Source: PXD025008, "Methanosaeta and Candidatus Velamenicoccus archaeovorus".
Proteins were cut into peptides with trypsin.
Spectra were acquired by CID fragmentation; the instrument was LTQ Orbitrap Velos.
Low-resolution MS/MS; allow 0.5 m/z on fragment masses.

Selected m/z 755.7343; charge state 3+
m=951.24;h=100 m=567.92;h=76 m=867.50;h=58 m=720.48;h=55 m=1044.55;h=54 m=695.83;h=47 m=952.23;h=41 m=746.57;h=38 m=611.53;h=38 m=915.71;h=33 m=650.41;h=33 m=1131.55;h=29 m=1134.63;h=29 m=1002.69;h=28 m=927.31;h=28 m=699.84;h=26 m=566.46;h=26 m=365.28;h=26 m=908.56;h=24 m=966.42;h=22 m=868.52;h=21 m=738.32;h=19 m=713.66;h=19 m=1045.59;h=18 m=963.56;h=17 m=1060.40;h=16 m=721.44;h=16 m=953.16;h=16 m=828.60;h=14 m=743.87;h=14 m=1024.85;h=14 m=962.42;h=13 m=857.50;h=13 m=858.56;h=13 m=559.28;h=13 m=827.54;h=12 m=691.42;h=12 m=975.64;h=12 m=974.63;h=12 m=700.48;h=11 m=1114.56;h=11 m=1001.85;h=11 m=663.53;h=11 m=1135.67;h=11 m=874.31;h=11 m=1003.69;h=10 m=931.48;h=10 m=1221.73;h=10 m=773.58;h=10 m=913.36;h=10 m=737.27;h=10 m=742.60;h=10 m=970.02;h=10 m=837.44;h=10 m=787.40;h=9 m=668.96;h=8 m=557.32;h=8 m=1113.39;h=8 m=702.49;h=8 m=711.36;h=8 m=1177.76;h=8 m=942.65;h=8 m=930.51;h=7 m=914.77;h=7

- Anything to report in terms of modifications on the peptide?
  No modifications to list.

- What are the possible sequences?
  NPYALDLSGISPAVFGNIAFAK
Match probability: 99%
Other possibilities: -

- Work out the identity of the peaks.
  951.24 → b19²⁺
567.92 → y11²⁺
867.50 → y8
720.48 → y7
1044.55 → b10
611.53 → y12²⁺
915.71 → b18²⁺
650.41 → b13²⁺
1131.55 → b11
1134.63 → y11
699.84 → b14²⁺
566.46 → b11²⁺
365.28 → y3
966.42 → y9
868.52 → y8 13C
1045.59 → b10 13C
1060.40 → b21²⁺
721.44 → y7 13C
1024.85 → b20²⁺
559.28 → b5
663.53 → y6
1135.67 → y11 13C
931.48 → b9
1221.73 → y12
773.58 → b15²⁺
787.40 → b7
557.32 → b11-H2O²⁺
702.49 → y7-H2O